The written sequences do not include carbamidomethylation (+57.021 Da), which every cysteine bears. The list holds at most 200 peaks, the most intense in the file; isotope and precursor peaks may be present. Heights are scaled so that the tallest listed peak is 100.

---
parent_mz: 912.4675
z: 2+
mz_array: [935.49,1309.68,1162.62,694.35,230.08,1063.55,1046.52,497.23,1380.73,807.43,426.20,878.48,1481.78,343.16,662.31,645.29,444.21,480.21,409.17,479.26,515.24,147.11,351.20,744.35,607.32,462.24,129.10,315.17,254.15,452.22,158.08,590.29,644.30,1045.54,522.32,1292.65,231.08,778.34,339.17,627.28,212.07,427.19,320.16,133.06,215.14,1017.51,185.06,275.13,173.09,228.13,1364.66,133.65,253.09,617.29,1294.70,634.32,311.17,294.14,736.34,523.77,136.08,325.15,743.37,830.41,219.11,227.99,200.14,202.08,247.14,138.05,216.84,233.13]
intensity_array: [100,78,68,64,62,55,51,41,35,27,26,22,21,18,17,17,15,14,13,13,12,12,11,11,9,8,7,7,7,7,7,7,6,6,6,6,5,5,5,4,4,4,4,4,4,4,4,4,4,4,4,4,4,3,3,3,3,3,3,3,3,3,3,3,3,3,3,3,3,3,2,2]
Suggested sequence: DNLTAFVQGAISQQGFK (favoured, 70%); or NDLTAFVQGAISQQGFK (outside chance, 25%)
Observed mass: 1822.920 Da
Ions assigned, assuming the first: 147.11 -> y1, 351.20 -> y3, 479.26 -> y4, 607.32 -> y5, 694.35 -> y6, 807.43 -> y7, 878.48 -> y8, 935.49 -> y9, 1063.55 -> y10, 1162.62 -> y11, 1309.68 -> y12, 1380.73 -> y13, 1481.78 -> y14, 230.08 -> b2, 343.16 -> b3, 444.21 -> b4, 515.24 -> b5, 662.31 -> b6, 1017.51 -> b10, 129.10 -> y1-H2O, 462.24 -> y4-NH3, 590.29 -> y5-NH3, 1045.54 -> y10-H2O, 1046.52 -> y10-NH3, 1292.65 -> y12-NH3, 212.07 -> b2-H2O, 325.15 -> b3-H2O, 426.20 -> b4-H2O, 427.19 -> b4-NH3, 497.23 -> b5-H2O, 644.30 -> b6-H2O, 645.29 -> b6-NH3, 743.37 -> b7-H2O, 744.35 -> b7-NH3, 202.08 -> a2, 315.17 -> a3, 634.32 -> a6, 173.09 -> TA internal, 200.14 -> NL-CO internal, 215.14 -> LT internal, 219.11 -> AF internal, 228.13 -> NL internal, 247.14 -> FV internal, 320.16 -> TAF internal, 231.08 -> b2 iso1

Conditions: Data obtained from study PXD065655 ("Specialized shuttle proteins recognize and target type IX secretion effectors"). Material from Flavobacterium johnsoniae was analysed. The sample: strain: CJ1827 (streptomycin-resistant derivative of ATCC 17061); material: cell lysate; medium: Casitone Yeast Extract (CYE); extract: anti-GFP co-immunoprecipitation after DSSO cross-linking. The enzyme used for digestion was trypsin. Spectrometer: Q Exactive Plus. Peaks come from MaxQuant's processed lists, in which most multiply charged fragments are given as 1+.